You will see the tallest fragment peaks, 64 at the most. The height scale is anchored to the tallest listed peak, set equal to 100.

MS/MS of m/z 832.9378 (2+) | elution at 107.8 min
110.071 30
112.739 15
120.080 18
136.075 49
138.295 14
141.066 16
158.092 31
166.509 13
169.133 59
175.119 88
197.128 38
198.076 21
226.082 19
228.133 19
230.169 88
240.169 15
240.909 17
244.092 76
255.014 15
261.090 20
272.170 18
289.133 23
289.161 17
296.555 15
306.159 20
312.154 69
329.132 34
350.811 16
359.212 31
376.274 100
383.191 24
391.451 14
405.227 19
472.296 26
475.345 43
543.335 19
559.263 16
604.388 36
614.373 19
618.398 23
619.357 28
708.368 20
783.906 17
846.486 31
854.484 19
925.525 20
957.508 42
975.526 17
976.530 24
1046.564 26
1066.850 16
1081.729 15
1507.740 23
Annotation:
175.12 y1 +R
708.37 y5
359.21 b1 +(tmt)-E
472.30 b2 +L
543.34 b3 +A
614.37 b4 +A
957.51 b7 +VED
158.09 y1-NH3
136.08 immonium Y
230.17 tag ion
ID: (tmt)-ELAAVEDELYQR (very strong)
PTMs: a TMT 6/10/11-plex tag on the N-terminus
Formula: C70[13C]4H118N17[15N]O25
Precursor error: -0.6 ppm
Share of listed intensity explained: 27%
Protein: BRD4-interacting chromatin-remodeling complex-associated protein (BICRA, Q9NZM4)
Taxon: Homo sapiens
Residues the ladder does not order: V5-D7, E8-Q11

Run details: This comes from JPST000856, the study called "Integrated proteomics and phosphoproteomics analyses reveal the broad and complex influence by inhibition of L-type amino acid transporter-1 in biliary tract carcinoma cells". The sample was taken from Homo sapiens. The digesting enzyme was trypsin. Recorded on Q Exactive.